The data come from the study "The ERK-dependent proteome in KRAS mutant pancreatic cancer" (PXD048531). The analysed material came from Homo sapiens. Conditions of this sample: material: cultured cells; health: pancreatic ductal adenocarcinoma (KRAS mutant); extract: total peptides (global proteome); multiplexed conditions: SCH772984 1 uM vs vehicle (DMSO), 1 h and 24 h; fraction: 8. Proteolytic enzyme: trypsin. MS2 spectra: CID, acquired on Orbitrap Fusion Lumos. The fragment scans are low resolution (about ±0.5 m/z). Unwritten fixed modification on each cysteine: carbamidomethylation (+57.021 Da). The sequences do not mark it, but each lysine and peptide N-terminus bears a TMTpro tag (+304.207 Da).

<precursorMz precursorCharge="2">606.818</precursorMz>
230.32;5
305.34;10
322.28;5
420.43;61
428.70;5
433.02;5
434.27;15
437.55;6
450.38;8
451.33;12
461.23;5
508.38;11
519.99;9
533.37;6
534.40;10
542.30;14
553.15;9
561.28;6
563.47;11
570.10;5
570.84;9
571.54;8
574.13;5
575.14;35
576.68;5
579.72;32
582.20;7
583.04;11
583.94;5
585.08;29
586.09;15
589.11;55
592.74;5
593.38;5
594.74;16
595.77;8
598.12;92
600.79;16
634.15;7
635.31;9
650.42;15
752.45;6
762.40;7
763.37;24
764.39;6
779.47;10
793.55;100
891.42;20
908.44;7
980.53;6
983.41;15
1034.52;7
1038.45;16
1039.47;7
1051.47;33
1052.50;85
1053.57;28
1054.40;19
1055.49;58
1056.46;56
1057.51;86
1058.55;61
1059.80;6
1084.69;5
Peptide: DNTQQFR, 0.95
Calculated mass: 1211.6219 Da
Matched intensity: 29%
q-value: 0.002
Source protein: Protein NPAT (NPAT, Q14207)
Protein's organism: Homo sapiens
Order not fixed by the main ion series: none
What each peak is:
y6 793.55
prec-18^2 598.12
b1 420.43
b4 763.37
b5 891.42
b6 1038.45
b2 534.40
b3 635.31
y3 450.38
b6+i 1039.47
y4-17 561.28
b4+i 764.39
y2 322.28